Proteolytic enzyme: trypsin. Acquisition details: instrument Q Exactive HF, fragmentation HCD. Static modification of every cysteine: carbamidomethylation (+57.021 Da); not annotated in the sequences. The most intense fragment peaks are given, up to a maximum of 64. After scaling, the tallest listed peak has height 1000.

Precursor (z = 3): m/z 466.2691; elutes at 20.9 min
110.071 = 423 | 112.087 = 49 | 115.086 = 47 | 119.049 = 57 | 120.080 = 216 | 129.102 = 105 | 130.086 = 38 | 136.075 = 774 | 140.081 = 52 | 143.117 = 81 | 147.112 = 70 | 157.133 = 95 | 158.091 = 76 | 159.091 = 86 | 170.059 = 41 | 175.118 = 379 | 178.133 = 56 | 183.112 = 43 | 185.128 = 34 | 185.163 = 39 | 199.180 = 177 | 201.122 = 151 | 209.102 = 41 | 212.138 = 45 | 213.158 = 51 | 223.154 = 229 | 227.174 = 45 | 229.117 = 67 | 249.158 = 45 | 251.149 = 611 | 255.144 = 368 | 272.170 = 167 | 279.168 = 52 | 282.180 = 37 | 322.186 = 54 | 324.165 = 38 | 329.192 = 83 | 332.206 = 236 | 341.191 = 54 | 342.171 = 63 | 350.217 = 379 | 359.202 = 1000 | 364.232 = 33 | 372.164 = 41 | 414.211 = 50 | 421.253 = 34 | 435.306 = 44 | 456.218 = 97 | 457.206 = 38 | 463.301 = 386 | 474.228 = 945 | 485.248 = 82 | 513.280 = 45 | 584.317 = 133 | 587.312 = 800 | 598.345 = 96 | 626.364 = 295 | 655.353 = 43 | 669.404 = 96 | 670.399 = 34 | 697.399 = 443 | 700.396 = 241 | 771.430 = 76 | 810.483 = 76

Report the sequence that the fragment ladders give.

Precursor: m/z 466.2691; charge: 3+; neutral mass: 1395.785 Da.

In the y series, reading runs from the C-terminus and begins at water plus a proton (19.018):
y1 175.118: +156.100 = R
y2 272.170: +97.052 = P
y3 359.202: +87.032 = S
y4 474.228: +115.026 = D
y5 587.312: +113.084 = L/I
y6 700.396: +113.084 = L/I
y7 771.430: +71.034 = A
The whole peptide (MH+) lies 625.36 above the last y ion, matching residues left unassigned

Here is the b series, read from the N-terminus and starting from a proton (1.007):
b2 251.149: +250.142 = a gap that may be H + L/I (this step gives no order)
b3 350.217: +99.068 = V
b4 463.301: +113.084 = L/I
b5 626.364: +163.063 = Y
b6 697.399: +71.035 = A
b7 810.483: +113.084 = L/I

That gives [250.142 Da]VLYALLDSPR; these steps do not settle the rest. L = Leu or Ile.

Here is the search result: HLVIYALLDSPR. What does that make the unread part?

250.142: HL, 250.143 by calculation
The peptide's calculated mass is 1395.787 Da.

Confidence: confident, 99%
Peaks accounted for: y1 175.118 | y2 272.170 | y3 359.202 | y4 474.228 | y5 587.312 | y6 700.396 | y7 771.430 | b2 251.149 | b3 350.217 | b4 463.301 | b5 626.364 | b6 697.399 | b7 810.483 | y1-NH3 158.091 | y2-NH3 255.144 | y3-H2O 341.191 | y4-H2O 456.218 | y4-NH3 457.206 | b3-H2O 332.206 | a2 223.154 | a4 435.306 | a6 669.404 | int AL-CO 157.133 | int AL 185.128 | int LV-CO 185.163 | int LL-CO 199.180 | int LD-CO 201.122 | int LV 213.158 | int LL 227.174 | int LD 229.117 | immonium H 110.071 | immonium R-NH3 112.087 | immonium Y 136.075